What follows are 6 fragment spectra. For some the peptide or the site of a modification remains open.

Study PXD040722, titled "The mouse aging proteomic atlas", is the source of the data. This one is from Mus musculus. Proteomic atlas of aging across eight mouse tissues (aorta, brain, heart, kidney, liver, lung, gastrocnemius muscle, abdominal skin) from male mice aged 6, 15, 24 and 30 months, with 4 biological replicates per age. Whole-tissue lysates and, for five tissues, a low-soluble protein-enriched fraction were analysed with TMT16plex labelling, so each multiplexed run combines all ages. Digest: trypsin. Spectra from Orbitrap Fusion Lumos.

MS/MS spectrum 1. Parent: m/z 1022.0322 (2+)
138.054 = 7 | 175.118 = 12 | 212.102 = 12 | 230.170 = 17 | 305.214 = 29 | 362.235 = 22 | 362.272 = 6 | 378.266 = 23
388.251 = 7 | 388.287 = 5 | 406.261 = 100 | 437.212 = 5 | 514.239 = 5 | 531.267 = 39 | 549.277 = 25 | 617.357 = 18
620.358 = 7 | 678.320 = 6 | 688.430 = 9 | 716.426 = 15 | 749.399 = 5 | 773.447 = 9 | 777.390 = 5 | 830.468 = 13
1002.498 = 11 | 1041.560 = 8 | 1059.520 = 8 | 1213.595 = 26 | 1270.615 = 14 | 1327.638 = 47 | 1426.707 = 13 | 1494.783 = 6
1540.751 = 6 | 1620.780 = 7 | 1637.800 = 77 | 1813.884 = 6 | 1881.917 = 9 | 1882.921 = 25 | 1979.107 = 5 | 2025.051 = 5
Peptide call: [TMTpro]-TPNVGGPGGPQVEW[Oxidation]TAR (prob. 70%)
Assigned peaks: y1+ = 175.118, int(PN) = 212.102, intact tag = 305.214, a1+ = 378.266, b1+ = 406.261, int(PGGPQ) = 437.212, y4-H2O+ = 531.267, y4+ = 549.277, b3+ = 617.357, y5+ = 678.320, a4+ = 688.430, b4+ = 716.426, b5+ = 773.447, y6+ = 777.390, b6+ = 830.468, y8+ = 1002.498, b9+ = 1041.560, y9+ = 1059.520, y11+ = 1213.595, y12+ = 1270.615, y13+ = 1327.638, y14+ = 1426.707, b13+ = 1494.783, y15+ = 1540.751, y16-NH3+ = 1620.780, y16+ = 1637.800

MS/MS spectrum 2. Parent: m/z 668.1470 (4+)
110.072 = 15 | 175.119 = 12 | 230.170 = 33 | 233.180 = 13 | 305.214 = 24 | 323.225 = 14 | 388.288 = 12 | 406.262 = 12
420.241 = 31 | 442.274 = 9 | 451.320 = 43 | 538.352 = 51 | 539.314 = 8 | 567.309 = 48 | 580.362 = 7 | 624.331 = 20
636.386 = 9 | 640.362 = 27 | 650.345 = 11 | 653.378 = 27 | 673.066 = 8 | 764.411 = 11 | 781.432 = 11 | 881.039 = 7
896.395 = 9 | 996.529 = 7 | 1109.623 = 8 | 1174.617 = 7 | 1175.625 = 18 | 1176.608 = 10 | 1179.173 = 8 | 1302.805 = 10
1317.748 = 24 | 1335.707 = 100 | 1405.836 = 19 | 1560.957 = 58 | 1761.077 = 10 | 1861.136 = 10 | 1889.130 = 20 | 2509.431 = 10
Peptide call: [TMTpro]-K[TMTpro]K[TMTpro]EFDISQQN[Deamidated]SK[TMTpro] (prob. 99%)
Assigned peaks: intact tag = 305.214, y1+ = 451.320, y2+ = 538.352, y3+ = 653.378, b9+++ = 673.066, y4-NH3+ = 764.411, y4+ = 781.432, b7++ = 881.039, y6+ = 996.529, b5+ = 1560.957, b7+ = 1761.077, a8+ = 1861.136, b8+ = 1889.130

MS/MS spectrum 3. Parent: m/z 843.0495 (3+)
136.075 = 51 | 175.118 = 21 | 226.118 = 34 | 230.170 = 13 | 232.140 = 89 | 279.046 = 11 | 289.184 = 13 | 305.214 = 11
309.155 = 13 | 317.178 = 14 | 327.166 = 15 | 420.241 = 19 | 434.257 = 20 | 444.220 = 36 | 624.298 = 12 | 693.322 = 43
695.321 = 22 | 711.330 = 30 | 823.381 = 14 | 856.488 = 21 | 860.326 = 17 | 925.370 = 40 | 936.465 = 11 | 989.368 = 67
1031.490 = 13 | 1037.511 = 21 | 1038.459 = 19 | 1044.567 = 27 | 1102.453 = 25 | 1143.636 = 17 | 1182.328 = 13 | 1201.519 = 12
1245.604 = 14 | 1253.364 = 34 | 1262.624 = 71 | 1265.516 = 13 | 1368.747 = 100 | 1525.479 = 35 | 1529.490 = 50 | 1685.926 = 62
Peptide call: [+304.2071]-DM[+15.9949]GSC[+45.9877]EIYPQTIQHNPN[+0.9840]GR (prob. 90%)
Assigned peaks: Y immonium = 136.075, y1+ = 175.118, int(PQ) = 226.118, y2+ = 232.140, int(C[+45.9877]E) = 279.046, intact tag = 305.214, int(PQT-H2O) = 309.155, int(PQT) = 327.166, b1+ = 420.241, y4+ = 444.220, b3+ = 624.298, b4-H2O+ = 693.322, y6+ = 695.321, b4+ = 711.330, y7+ = 823.381, b5+ = 860.326, b6-CH4SO+ = 925.370, y8+ = 936.465, b6+ = 989.368, y9+ = 1037.511, b7-CH4SO+ = 1038.459, b7+ = 1102.453, b8-CH4SO+ = 1201.519, y11-NH3+ = 1245.604, y11+ = 1262.624, b8+ = 1265.516

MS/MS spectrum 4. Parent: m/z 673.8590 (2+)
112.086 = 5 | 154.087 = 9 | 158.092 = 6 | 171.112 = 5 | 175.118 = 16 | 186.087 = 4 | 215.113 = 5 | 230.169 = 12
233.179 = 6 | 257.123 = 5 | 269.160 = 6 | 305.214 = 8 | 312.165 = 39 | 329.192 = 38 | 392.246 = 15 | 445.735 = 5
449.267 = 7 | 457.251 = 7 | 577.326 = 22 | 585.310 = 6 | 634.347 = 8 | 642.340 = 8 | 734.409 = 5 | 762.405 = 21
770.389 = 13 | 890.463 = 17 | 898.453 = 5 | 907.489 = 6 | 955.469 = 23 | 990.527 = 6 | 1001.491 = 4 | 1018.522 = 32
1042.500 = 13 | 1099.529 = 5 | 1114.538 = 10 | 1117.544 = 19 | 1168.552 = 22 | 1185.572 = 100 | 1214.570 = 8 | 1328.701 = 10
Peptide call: [TMTpro]-SGQGQQQPGR (prob. 99%)
Assigned peaks: R-NH3 immonium = 112.086, y1-NH3+ = 158.092, y1+ = 175.118, int(GQ) = 186.087, y2-NH3+ = 215.113, int(QQ) = 257.123, intact tag = 305.214, y3-NH3+ = 312.165, y3+ = 329.192, b1+ = 392.246, b2+ = 449.267, y4+ = 457.251, b3+ = 577.326, y5+ = 585.310, b4+ = 634.347, a5+ = 734.409, b5+ = 762.405, y7+ = 770.389, b6+ = 890.463, y8+ = 898.453, y9+ = 955.469, a7+ = 990.527, b7-NH3+ = 1001.491, b7+ = 1018.522

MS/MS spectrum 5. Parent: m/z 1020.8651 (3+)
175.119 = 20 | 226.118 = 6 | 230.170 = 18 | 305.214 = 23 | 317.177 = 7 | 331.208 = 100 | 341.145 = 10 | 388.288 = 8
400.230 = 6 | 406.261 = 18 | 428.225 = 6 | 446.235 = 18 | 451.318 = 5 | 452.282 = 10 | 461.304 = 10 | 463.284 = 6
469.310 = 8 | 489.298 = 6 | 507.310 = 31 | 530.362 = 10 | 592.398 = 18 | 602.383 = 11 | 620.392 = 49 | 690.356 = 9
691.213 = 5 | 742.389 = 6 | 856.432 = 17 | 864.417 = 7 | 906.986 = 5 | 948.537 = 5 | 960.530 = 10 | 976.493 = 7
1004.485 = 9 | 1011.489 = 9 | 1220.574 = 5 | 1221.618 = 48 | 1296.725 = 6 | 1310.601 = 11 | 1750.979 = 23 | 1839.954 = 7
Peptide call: [+304.2071]-TTLPQDC[+45.9877]SNPK[+304.2071]PIFSSPFN[+0.9840]GVR (prob. 90%)
Assigned peaks: y1+ = 175.119, int(PQ) = 226.118, intact tag = 305.214, y3+ = 331.208, int(PQD) = 341.145, b1+ = 406.261, y4-H2O+ = 428.225, y4+ = 446.235, b2-H2O+ = 489.298, b2+ = 507.310, int(PK[+304.2071]) = 530.362, a3+ = 592.398, b3-H2O+ = 602.383, b3+ = 620.392, y6+ = 690.356, int(PQDC[+45.9877]SN) = 691.213, y8+ = 864.417, b6+ = 960.530, y9+ = 1011.489, y11+ = 1221.618, b9+ = 1310.601, y13+ = 1750.979, b11+ = 1839.954

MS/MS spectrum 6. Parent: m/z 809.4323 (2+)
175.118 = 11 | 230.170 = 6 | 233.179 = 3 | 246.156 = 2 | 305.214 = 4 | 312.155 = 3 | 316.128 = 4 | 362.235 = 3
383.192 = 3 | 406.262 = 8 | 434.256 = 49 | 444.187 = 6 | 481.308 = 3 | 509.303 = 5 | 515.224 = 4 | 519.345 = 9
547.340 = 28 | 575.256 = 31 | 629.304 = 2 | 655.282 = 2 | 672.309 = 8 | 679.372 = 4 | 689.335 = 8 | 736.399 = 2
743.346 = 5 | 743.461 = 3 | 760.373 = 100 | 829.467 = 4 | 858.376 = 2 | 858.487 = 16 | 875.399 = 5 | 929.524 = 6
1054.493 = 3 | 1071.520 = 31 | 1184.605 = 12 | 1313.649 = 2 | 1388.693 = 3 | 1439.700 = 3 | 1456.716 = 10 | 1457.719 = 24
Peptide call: [TMTpro]-EIPVDAPW[Dioxidation]QAR (prob. 85%)
Assigned peaks: y1+ = 175.118, y2+ = 246.156, intact tag = 305.214, int(PVD) = 312.155, int(PW[Dioxidation]) = 316.128, int(PVDA) = 383.192, a1+ = 406.262, b1+ = 434.256, int(PW[Dioxidation]Q) = 444.187, int(APW[Dioxidation]Q) = 515.224, a2+ = 519.345, b2+ = 547.340, y4-NH3+ = 575.256, y5-NH3+ = 672.309, y5+ = 689.335, y6-NH3+ = 743.346, b4+ = 743.461, y6+ = 760.373, y7-NH3+ = 858.376, b5+ = 858.487, y7+ = 875.399, b6+ = 929.524, y9-NH3+ = 1054.493, y9+ = 1071.520, y10+ = 1184.605